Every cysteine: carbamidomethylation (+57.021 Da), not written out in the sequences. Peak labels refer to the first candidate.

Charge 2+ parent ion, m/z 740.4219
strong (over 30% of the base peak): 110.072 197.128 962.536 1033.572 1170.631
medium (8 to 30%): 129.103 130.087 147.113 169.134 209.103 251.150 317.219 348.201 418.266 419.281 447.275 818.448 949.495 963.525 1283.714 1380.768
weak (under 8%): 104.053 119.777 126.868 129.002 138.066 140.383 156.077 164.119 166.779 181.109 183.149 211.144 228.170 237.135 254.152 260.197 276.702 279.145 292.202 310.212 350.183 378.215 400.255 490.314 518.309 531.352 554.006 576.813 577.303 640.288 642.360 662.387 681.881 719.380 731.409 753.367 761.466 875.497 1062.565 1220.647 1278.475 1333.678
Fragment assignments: 104.053 is imm(M) | 110.072 is imm(H) | 129.103 is y1-H2O | 130.087 is y1-NH3 | 147.113 is y1 | 169.134 is a2 | 181.109 is int. HA-CO | 183.149 is int. PI-CO | 197.128 is b2 | 209.103 is int. HA | 211.144 is int. PI | 251.150 is int. IH | 260.197 is y2 | 292.202 is b3-H2O | 310.212 is b3 | 317.219 is y3 | 348.201 is int. PIH | 400.255 is y4-H2O | 418.266 is y4 | 447.275 is b4 | 490.314 is a5 | 518.309 is b5 | 531.352 is y5 | 576.813 is y11-H2O²⁺ | 577.303 is y11-NH3²⁺ | 642.360 is y12²⁺ | 662.387 is y6 | 681.881 is y13-H2O²⁺ | 719.380 is b7 | 731.409 is p-H2O²⁺ | 761.466 is y7 | 818.448 is b8 | 875.497 is y8 | 949.495 is b9 | 962.536 is y9 | 1033.572 is y10 | 1170.631 is y11 | 1220.647 is b12 | 1283.714 is y12 | 1380.768 is y13
Suggested sequence: VPIHASNVMITGLK - firm
Calculated monoisotopic mass: 1478.8279 Da; Error: +0.9 ppm; Share of listed intensity explained: 89%; Bond coverage: 13 of 13; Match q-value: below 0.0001; Protein match: Large ribosomal subunit protein uL24 (rpl24p, A0A060HGH2); Precursor neutral mass: 1478.829 Da; Order not shown by the fragments: none

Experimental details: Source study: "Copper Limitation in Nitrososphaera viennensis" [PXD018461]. The analysed material came from Nitrososphaera viennensis EN76. The sample: strain: EN76; material: cells; treatment: copper limitation (TETA chelator); time: 13 days; extract: TRIzol protein extract. Enzymatic digestion was performed using trypsin. MS instrument: Q Exactive Plus. The software merged each recognised isotope cluster into one peak at charge 1.